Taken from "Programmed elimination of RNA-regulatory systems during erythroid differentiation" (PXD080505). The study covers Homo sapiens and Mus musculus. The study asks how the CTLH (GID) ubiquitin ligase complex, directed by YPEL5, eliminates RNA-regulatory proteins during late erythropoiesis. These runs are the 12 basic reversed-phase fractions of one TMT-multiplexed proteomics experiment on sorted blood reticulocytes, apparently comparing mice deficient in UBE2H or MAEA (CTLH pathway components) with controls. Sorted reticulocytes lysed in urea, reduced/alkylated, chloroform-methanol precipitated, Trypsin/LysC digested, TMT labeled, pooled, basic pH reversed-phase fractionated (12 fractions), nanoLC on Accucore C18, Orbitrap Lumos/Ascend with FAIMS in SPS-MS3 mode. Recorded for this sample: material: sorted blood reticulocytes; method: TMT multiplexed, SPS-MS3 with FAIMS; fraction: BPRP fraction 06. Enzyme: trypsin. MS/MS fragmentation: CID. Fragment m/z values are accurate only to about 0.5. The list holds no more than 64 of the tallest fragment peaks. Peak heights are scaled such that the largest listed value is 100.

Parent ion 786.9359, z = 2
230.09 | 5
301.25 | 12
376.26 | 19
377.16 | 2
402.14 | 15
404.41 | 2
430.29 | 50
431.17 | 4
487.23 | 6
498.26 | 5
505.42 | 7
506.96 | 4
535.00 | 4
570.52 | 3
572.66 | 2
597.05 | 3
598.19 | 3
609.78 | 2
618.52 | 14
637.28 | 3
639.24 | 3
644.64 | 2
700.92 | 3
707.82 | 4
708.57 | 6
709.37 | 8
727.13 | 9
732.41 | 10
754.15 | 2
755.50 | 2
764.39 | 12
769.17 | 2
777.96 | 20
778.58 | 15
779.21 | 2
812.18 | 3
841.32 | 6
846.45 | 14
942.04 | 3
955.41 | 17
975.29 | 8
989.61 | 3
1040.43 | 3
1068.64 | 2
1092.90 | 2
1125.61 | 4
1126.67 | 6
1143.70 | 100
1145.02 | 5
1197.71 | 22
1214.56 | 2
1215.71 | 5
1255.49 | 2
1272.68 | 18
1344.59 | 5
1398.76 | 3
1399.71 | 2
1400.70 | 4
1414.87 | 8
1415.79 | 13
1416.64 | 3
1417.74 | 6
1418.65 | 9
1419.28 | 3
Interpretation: (tmt)-AEPAENNLEK(tmt)
Confidence: 0.99
Chemical formula: C62[13C]8H115N15[15N]2O23; Calculated mass: 1571.8561 Da; Error: +0.7 ppm; Intensity explained: 68%; Bond coverage: 8 of 9; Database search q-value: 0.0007; Protein's organism: Mus musculus; Order not shown by the fragments: P3-A4
Ion assignments: 376.26 y1 +K(tmt), 505.42 y2 +E, 618.52 y3 +L, 732.41 y4 +N, 846.45 y5 +N, 1143.70 y8 +PAE, 1272.68 y9 +E, 301.25 b1 +(tmt)-A, 430.29 b2 +E, 598.19 b4 +PA, 727.13 b5 +E, 841.32 b6 +N, 955.41 b7 +N, 1068.64 b8 +L, 1197.71 b9 +E, 487.23 y2-H2O, 1125.61 y8-H2O, 1126.67 y8-NH3, 709.37 b5-H2O, 402.14 a2, 570.52 a4, 777.96 p-H2O++, 377.16 y1 iso1, 431.17 b2 iso1